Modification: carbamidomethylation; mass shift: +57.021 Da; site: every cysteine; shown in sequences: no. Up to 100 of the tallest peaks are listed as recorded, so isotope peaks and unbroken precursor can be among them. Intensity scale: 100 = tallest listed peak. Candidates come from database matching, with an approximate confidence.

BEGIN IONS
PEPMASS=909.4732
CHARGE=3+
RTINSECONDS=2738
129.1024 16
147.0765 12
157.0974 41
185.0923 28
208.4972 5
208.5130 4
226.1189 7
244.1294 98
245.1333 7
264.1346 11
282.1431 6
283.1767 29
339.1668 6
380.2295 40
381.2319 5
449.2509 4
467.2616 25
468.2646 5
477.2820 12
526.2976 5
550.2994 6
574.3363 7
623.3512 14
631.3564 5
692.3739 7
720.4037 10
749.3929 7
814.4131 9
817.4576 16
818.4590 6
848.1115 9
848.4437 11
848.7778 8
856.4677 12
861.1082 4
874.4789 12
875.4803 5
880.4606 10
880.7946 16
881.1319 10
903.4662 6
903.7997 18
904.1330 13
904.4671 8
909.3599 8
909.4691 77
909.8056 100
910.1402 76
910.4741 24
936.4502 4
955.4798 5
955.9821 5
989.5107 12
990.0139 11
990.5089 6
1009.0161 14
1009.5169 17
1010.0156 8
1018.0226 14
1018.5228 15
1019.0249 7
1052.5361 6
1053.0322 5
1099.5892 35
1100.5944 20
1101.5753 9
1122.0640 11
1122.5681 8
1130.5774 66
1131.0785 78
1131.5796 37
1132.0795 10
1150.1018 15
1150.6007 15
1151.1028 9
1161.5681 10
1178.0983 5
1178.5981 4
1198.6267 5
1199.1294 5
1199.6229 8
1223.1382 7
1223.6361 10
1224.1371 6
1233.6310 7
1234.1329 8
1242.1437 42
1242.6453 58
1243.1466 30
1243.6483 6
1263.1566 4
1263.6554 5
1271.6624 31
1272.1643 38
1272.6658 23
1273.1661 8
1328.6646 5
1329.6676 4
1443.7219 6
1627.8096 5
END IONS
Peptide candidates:
1) SPPGKPQGPPQQEGNKPQGPPPPGKPQ (prob. 99%)
PTMs: none
Formula: C120H188N36O37
Error: +1.5 ppm
Explained intensity: 91%
Neutral mass: 2725.398 Da
Peaks accounted for:
  147.0765 y(1)+
  157.0974 a(2)+
  185.0923 b(2)+
  226.1189 y(2)-H2O+
  244.1294 y(2)+
  245.1333 y(2)+ iso1
  264.1346 b(3)-H2O+
  282.1431 b(3)+
  283.1767 int(PGK)
  339.1668 b(4)+
  380.2295 int(PPGK)
  381.2319 int(PPGK) iso1
  449.2509 b(5)-H2O+
  467.2616 b(5)+
  468.2646 b(5)+ iso1
  477.2820 int(PPGKP)
  526.2976 y(5)+
  550.2994 y(11)++
  574.3363 int(PPPPGK)
  623.3512 y(6)+
  692.3739 b(7)+
  720.4037 y(7)+
  749.3929 b(8)+
  814.4131 b(16)++
  817.4576 y(8)+
  818.4590 y(8)+ iso1
  848.1115 y(25)+++
  848.4437 y(25)+++ iso1
  848.7778 y(25)+++ iso2
  874.4789 y(9)+
  875.4803 y(9)+ iso1
  880.4606 y(26)+++
  880.7946 y(26)+++ iso1
  881.1319 y(26)+++ iso2
  903.4662 parent-H2O+++
  903.7997 parent-NH3+++
  904.1330 parent-NH3+++ iso1
  904.4671 parent-NH3+++ iso2
  909.4691 parent+++
  909.8056 parent+++ iso1
  910.1402 parent+++ iso2
  910.4741 parent+++ iso3
  955.4798 b(19)++
  955.9821 b(19)++ iso1
  989.5107 y(19)++
  990.0139 y(19)++ iso1
  990.5089 y(19)++ iso2
  1009.0161 y(20)-H2O++
  1009.5169 y(20)-H2O++ iso1
  1010.0156 y(20)-H2O++ iso2
  1018.0226 y(20)++
  1018.5228 y(20)++ iso1
  1019.0249 y(20)++ iso2
  1052.5361 b(21)++
  1053.0322 b(21)++ iso1
  1099.5892 y(11)+
  1100.5944 y(11)+ iso1
  1122.0640 y(22)-NH3++
  1122.5681 y(22)-NH3++ iso1
  1130.5774 y(22)++
  1131.0785 y(22)++ iso1
  1131.5796 y(22)++ iso2
  1132.0795 y(22)++ iso3
  1178.0983 b(24)++
  1178.5981 b(24)++ iso1
  1223.1382 y(24)++
  1223.6361 y(24)++ iso1
  1224.1371 y(24)++ iso2
  1233.6310 b(25)-NH3++
  1234.1329 b(25)-NH3++ iso1
  1242.1437 b(25)++
  1242.6453 b(25)++ iso1
  1243.1466 b(25)++ iso2
  1243.6483 b(25)++ iso3
  1263.1566 y(25)-NH3++
  1263.6554 y(25)-NH3++ iso1
  1271.6624 y(25)++
  1272.1643 y(25)++ iso1
  1272.6658 y(25)++ iso2
  1273.1661 y(25)++ iso3
  1328.6646 b(13)+
  1329.6676 b(13)+ iso1
  1627.8096 b(16)+

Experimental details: Taxon: Homo sapiens. Experimental condition: material: stimulated saliva; extract: LysC and trypsin digest; method: nano-LC C18 reversed phase, Q Exactive HF, top12 DDA HCD. Peptide fragmentation: HCD.